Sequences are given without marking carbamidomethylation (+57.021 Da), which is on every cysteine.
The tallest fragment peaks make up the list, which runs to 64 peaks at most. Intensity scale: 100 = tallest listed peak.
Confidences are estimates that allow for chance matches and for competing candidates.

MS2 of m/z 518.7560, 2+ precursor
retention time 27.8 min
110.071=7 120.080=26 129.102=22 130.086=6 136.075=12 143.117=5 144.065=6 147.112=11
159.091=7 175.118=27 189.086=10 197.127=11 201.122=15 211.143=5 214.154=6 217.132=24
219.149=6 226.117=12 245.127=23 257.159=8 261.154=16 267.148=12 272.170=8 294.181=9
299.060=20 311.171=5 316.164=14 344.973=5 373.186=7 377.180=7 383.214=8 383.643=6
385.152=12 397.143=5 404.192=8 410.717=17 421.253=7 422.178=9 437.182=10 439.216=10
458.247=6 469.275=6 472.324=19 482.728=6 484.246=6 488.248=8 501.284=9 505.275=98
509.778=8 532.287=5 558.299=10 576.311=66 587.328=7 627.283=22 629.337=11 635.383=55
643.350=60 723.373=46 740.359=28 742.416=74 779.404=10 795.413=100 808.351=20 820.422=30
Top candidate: DTPFAPFNK
Assignment confidence: very strong
Mods: none; Molecular formula: C49H69N11O14; Precursor error: -4.9 ppm; Matched intensity: 32%; Bonds covered: 6 of 8; Measured neutral mass: 1035.497 Da; Stretches of unproven order: D1-T2, P6-F7
Interpreted peaks:
110.071=7[unassigned] 120.080=26[immonium F] 129.102=22[y1-H2O+] 130.086=6[y1-NH3+] 136.075=12[unassigned] 143.117=5[unassigned] 144.065=6[unassigned] 147.112=11[y1+]
159.091=7[unassigned] 175.118=27[unassigned] 189.086=10[a2+] 197.127=11[unassigned] 201.122=15[unassigned] 211.143=5[unassigned] 214.154=6[unassigned] 217.132=24[unassigned]
219.149=6[unassigned] 226.117=12[unassigned] 245.127=23[unassigned] 257.159=8[unassigned] 261.154=16[y2+] 267.148=12[unassigned] 272.170=8[unassigned] 294.181=9[unassigned]
299.060=20[unassigned] 311.171=5[unassigned] 316.164=14[internal-PFA] 344.973=5[unassigned] 373.186=7[unassigned] 377.180=7[unassigned] 383.214=8[unassigned] 383.643=6[unassigned]
385.152=12[unassigned] 397.143=5[unassigned] 404.192=8[unassigned] 410.717=17[y7++] 421.253=7[unassigned] 422.178=9[unassigned] 437.182=10[unassigned] 439.216=10[unassigned]
458.247=6[unassigned] 469.275=6[unassigned] 472.324=19[unassigned] 482.728=6[unassigned] 484.246=6[unassigned] 488.248=8[y4-NH3+] 501.284=9[unassigned] 505.275=98[y4+]
509.778=8[unassigned] 532.287=5[unassigned] 558.299=10[unassigned] 576.311=66[y5+] 587.328=7[unassigned] 627.283=22[unassigned] 629.337=11[unassigned] 635.383=55[unassigned]
643.350=60[unassigned] 723.373=46[y6+] 740.359=28[unassigned] 742.416=74[unassigned] 779.404=10[unassigned] 795.413=100[unassigned] 808.351=20[unassigned] 820.422=30[y7+]

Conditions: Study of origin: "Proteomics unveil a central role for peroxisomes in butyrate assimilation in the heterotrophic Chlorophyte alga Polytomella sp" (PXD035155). The specimen is from Polytomella sp. SAG 198.80. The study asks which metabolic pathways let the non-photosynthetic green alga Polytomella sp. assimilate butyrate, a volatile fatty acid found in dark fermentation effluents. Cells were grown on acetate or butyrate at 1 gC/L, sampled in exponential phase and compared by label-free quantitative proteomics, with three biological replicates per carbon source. The proteins were cleaved with trypsin. Tandem mass spectra were obtained on Q Exactive HF.